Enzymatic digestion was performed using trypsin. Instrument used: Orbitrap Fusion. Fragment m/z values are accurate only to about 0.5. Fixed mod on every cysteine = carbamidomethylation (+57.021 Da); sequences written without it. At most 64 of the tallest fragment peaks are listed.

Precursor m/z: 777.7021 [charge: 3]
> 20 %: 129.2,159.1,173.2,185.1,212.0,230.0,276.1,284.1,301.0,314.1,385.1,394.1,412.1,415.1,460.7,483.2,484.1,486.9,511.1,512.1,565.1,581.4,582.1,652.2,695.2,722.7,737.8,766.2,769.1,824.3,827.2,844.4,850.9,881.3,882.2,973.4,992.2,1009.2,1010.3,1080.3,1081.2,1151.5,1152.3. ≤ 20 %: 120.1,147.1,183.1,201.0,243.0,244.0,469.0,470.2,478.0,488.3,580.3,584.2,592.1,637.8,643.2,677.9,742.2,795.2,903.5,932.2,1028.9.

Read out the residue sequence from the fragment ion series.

The precursor at m/z 777.7021, charge 3+, has a neutral mass of 2330.084 Da.

y ions: C-terminus first, starting mass water plus a proton (19.018):
y1 147.1: +128.1 = K/Q
y2 276.1: +129.0 = E
y4 478.0: +201.9 = a gap that may be A + M, or D + S, or T + T (this step gives no order)
y5 565.1: +87.1 = S
y6 652.2: +87.1 = S
y7 766.2: +114.0 = N
y8 881.3: +115.1 = D
y9 1009.2: +127.9 = K/Q
y10 1080.3: +71.1 = A
y11 1151.5: +71.2 = A
Last y ion to whole peptide (MH+): 1179.6 = a stretch that the mass alone does not identify

We read the b series from the N-terminus, starting from a proton (1.007):
b? 183.1: +182.1 = a stretch that the mass alone does not identify
b? 284.1: +101.0 = T
b? 412.1: +128.0 = K/Q
b? 511.1: +99.0 = V
b? 582.1: +71.0 = A
b? 695.2: +113.1 = L/I
b? 824.3: +129.1 = E

From b 824.3, y 1151.5 and the neutral mass: 356.3 = a stretch that the mass alone does not identify

Partial sequence: <gap 182.1>T(K/Q)VALE<gap 356.3>AA(K/Q)DNSS<gap 201.9>E(K/Q). Mass does not tell L from I, so L stands for either.

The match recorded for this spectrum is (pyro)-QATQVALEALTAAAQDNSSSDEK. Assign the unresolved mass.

Gap 182.1 -> (pyro)-QA (182.069)
Gap 356.3 -> ALTA (356.206)
Gap 201.9 -> SD (202.059)
The whole peptide comes to 2330.087 Da, against 2330.084 measured.

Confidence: 0.99
Marked peaks: [(147.1, "y1"), (183.1, "b2"), (276.1, "y2"), (284.1, "b3"), (412.1, "b4"), (478.0, "y4"), (511.1, "b5"), (512.1, "b5 iso1"), (565.1, "y5"), (582.1, "b6"), (652.2, "y6"), (695.2, "b7"), (766.2, "y7"), (824.3, "b8"), (881.3, "y8"), (882.2, "y8 iso1"), (992.2, "y9-NH3"), (1009.2, "y9"), (1010.3, "y9 iso1"), (1028.9, "b21 2+"), (1080.3, "y10"), (1081.2, "y10 iso1"), (1151.5, "y11"), (1152.3, "y11 iso1")]